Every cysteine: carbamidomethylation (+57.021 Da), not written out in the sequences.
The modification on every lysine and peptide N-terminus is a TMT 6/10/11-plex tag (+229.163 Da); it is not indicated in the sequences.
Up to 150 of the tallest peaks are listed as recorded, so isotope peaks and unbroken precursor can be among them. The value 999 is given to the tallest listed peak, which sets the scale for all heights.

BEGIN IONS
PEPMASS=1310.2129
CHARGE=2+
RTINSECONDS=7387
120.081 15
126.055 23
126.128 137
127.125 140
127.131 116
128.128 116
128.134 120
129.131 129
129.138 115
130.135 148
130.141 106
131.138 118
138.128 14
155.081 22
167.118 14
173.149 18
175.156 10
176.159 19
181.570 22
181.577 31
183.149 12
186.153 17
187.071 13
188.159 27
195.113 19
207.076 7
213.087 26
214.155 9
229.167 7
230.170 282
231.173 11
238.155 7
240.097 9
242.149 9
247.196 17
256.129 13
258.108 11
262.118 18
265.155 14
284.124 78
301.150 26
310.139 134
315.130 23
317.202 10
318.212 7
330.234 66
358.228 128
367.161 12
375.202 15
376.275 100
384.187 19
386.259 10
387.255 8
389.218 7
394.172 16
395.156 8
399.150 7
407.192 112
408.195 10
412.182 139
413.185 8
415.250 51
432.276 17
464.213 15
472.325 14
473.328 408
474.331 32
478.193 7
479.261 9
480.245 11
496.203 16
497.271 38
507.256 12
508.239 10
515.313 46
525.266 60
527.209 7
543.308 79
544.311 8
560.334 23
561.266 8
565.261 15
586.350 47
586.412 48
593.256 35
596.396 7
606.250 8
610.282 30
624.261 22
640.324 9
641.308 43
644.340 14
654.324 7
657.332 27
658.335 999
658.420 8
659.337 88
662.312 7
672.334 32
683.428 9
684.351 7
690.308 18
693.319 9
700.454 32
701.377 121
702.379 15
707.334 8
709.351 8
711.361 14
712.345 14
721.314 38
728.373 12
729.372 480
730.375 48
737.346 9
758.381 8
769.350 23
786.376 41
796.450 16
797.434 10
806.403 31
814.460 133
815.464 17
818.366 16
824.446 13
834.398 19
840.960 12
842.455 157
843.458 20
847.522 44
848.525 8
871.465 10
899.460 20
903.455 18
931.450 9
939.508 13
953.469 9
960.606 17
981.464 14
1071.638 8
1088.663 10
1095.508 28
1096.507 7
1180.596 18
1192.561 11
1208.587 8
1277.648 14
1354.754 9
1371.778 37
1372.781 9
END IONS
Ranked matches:
1. QGQDAIPPPDPGEQIFNLPK | 0.99
PTMs: only the fixed ones; Elemental formula: C113[13C]8H189N27[15N]2O35; Precursor error: +0.1 ppm; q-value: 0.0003; Protein: Microtubule-associated protein RP/EB family member 2 (Mapre2, Q8R001); Species: Mus musculus
Interpreted peaks:
y1	376.28
y2	473.33
y3	586.41
y4	700.45
y5	847.52
y6	960.61
y7	1088.66
y10	1371.78
y13(2+)	840.96
b1	358.23
b2	415.25
b3	543.31
b4	658.34
b5	729.37
b6	842.46
b7	939.51
y4-17	683.43
y7-17	1071.64
y10-17	1354.75
b4-18	640.32
b4-17	641.31
b5-18	711.36
b5-17	712.35
b6-18	824.45
a1	330.23
a2	387.26
a3	515.31
a5	701.38
a6	814.46
internal-PG	155.08
internal-PP-28	167.12
internal-DA	187.07
internal-PP	195.11
internal-PD	213.09
internal-QI-28	214.16
internal-EQ-18	240.10
internal-QI	242.15
internal-EQ	258.11
internal-FN	262.12
internal-PGE	284.12
internal-PPD	310.14
internal-QDA	315.13
internal-PDPG	367.16
internal-IFN	375.20
internal-QIF	389.22
internal-DPGE	399.15
internal-PPPD	407.19
internal-PGEQ	412.18
internal-PPDPG	464.21
internal-PDPGE	496.20
internal-PGEQI	525.27
internal-PPPDPG	561.27
internal-PPDPGE	593.26
internal-PDPGEQ	624.26
internal-PGEQIF	672.33
Imm-F	120.08
cleaved tag	230.17
reporter	126.13
reporter	127.13
reporter	127.13
reporter	128.13
reporter	128.13
reporter	129.13
reporter	129.14
reporter	130.14
reporter	130.14
reporter	131.14
cleaved tag M+1	231.17
internal-PPPD M+1	408.20
internal-PGEQ M+1	413.19
y2 M+1	474.33
b3 M+1	544.31
b4 M+1	659.34
a5 M+1	702.38
b5 M+1	730.38
a6 M+1	815.46
b6 M+1	843.46
y5 M+1	848.53
y10 M+1	1372.78

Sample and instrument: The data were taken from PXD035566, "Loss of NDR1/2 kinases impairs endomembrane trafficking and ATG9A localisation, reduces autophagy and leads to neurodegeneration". Origin (species): Mus musculus. Recorded for this sample: strain: C57BL/6J background; material: hippocampus; time: postnatal day 20; extract: total proteome (phospho-enrichment flow-through), high-pH reversed-phase fraction; tmt mix: 5 control and 5 Ndr1/2 double knockout hippocampi; fraction: high-pH fraction 4. Digestion: trypsin. Instrument: Orbitrap Eclipse, HCD.